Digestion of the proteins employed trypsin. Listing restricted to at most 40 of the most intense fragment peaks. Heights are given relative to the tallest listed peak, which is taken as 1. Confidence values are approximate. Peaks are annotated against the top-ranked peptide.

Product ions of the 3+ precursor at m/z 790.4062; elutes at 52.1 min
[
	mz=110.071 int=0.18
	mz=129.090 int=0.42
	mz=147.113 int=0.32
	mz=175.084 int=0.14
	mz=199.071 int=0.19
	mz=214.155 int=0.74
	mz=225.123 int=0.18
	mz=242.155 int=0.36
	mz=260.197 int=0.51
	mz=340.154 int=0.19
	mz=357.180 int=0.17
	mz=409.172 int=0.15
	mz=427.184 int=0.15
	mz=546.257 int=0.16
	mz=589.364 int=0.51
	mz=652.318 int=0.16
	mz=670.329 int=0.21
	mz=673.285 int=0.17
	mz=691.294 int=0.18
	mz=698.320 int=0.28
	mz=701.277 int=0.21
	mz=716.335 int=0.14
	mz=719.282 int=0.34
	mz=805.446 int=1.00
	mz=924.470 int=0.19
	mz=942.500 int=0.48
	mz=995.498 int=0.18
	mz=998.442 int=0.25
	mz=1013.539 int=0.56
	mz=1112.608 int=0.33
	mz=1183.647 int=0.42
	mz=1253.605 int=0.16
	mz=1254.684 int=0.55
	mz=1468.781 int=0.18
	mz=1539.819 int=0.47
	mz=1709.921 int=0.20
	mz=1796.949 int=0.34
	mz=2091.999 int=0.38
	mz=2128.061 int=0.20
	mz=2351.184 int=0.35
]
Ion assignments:
Imm-H: 110.07
y1: 147.11
a2: 214.16
b2-NH3: 225.12
y2: 260.20
b3-NH3: 340.15
b3: 357.18
b4-NH3: 427.18
int. PSFVD: 546.26
y7: 805.45
y8: 942.50
b10-H2O: 998.44
y9: 1013.54
y10: 1112.61
y11: 1183.65
y12: 1254.68
y14: 1468.78
y15: 1539.82
y17: 1709.92
y18: 1796.95
b21-H2O: 2092.00
y21: 2128.06
First choice: QIDSESGLADVAAVAHPSFVDIK
Probability correct: 0.99
Formula: C104H165N27O36 | Calculated mass: 2368.1911 Da | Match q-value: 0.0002 | Observed mass: 2368.197 Da | Residues the ladder does not order: Q1-I2, S4-E5, G7-L8, D10-V11, P17-D21